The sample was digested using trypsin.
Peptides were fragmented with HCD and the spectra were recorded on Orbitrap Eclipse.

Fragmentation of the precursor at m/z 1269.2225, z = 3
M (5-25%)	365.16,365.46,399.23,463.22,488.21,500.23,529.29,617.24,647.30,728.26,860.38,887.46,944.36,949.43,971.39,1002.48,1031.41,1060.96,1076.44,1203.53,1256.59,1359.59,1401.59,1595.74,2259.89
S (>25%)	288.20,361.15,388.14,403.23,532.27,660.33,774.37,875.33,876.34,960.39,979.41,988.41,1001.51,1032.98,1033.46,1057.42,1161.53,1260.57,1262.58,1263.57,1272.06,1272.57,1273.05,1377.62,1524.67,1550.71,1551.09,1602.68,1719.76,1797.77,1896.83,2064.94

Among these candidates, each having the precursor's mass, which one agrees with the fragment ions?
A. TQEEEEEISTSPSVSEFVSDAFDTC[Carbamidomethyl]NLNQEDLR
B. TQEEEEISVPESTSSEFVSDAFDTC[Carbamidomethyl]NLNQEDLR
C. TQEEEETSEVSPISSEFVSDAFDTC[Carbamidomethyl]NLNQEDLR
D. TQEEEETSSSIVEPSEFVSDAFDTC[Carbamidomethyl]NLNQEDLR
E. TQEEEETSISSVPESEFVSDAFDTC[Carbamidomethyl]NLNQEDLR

It's A: TQEEEEEISTSPSVSEFVSDAFDTC[Carbamidomethyl]NLNQEDLR. b and y ions that find a matching peak: 19 for A, 16 for B, 16 for C, 16 for D and 16 for E.

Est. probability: 0.99
Annotated peaks: 288.20: y2; 403.23: y3; 532.27: y4; 660.33: y5; 774.37: y6; 887.46: y7; 1001.51: y8; 1161.53: y9; 1262.58: y10; 1377.62: y11; 1524.67: y12; 1595.74: y13; 1797.77: y15; 1896.83: y16; 1272.06: y22++; 488.21: b4; 617.24: b5; 875.33: b7; 988.41: b8; 1359.59: y11-H2O; 1263.57: y22-NH3++; 971.39: b8-NH3; 1057.42: b9-H2O; 388.14: int EEE; 463.22: int VSEF; 500.23: int PSVSE; 1272.57: y22++ isotope